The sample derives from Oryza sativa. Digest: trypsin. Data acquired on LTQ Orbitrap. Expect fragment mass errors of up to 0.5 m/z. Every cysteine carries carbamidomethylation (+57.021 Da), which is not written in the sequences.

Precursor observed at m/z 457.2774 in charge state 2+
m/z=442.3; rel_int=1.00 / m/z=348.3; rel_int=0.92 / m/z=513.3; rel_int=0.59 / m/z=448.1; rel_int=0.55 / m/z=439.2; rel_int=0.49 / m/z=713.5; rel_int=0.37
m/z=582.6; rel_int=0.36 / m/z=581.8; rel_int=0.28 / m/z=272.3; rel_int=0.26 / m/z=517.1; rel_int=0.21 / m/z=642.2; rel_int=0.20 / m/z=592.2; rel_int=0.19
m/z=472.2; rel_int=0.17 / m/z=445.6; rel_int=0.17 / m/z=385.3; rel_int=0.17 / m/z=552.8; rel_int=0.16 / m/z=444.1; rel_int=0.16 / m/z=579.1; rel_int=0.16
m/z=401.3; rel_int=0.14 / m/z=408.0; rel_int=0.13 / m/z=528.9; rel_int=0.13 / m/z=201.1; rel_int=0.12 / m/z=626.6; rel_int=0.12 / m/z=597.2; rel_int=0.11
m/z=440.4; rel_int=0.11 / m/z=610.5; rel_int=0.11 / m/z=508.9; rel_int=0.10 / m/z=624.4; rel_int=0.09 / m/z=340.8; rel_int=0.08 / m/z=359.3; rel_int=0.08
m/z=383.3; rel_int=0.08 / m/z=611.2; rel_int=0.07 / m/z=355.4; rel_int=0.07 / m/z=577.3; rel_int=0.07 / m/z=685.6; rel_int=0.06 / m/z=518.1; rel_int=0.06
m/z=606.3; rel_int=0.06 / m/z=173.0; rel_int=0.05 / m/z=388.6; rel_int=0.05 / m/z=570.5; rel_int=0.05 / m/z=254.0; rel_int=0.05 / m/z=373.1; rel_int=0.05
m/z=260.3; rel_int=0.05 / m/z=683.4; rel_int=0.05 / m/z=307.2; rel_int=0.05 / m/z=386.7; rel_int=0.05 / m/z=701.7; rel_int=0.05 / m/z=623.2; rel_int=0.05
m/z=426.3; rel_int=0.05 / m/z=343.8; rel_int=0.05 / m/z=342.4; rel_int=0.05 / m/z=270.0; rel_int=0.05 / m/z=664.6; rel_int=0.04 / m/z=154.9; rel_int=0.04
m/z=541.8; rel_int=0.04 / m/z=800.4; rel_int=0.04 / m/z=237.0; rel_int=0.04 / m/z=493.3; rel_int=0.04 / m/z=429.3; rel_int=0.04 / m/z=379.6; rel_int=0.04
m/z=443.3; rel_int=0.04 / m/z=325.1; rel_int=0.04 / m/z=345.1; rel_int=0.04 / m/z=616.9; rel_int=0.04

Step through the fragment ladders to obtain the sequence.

A precursor at m/z 457.2774 with charge 2+ means a neutral mass of 912.540 Da.

Starting from water plus a proton (19.018), the y series reads from the C-terminus:
y2 272.3: +253.3 = a gap, perhaps P + R
y3 385.3: +113.0 = L/I
y4 442.3: +57.0 = G
y5 513.3: +71.0 = A
y6 626.6: +113.3 = L/I
y7 713.5: +86.9 = S
y8 800.4: +86.9 = S
Interval from the last y ion to the full peptide (MH+): 113.1 = L/I

Series: b; read from: N-terminus; start: a proton (1.007):
b2 201.1: +200.1 = a gap, perhaps A + E, or L/I + S, or T + V
b4 401.3: +200.2 = a gap, perhaps A + E, or L/I + S, or T + V
b5 472.2: +70.9 = A
b7 642.2: +170.0 = a gap, perhaps A + V, or G + L/I
Gap from the last b ion to MH+ - H2O: 253.3 = a gap, perhaps P + R

Result: LSSLAGL(253.3 Da), incomplete where a mass is shown. Each L may be isoleucine.

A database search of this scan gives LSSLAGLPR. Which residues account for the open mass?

253.3 = PR (calculated 253.154)
Peptide mass: 912.539 Da (calculated).

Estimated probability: 99%
Fragment assignments:
173.0 a(2)
201.1 b(2)
260.3 a(3)
272.3 y(2)
383.3 b(4)-H2O
385.3 y(3)
401.3 b(4)
442.3 y(4)
443.3 y(4) iso1
448.1 p-H2O(2+)
472.2 b(5)
513.3 y(5)
624.4 b(7)-H2O
626.6 y(6)
642.2 b(7)
713.5 y(7)
800.4 y(8)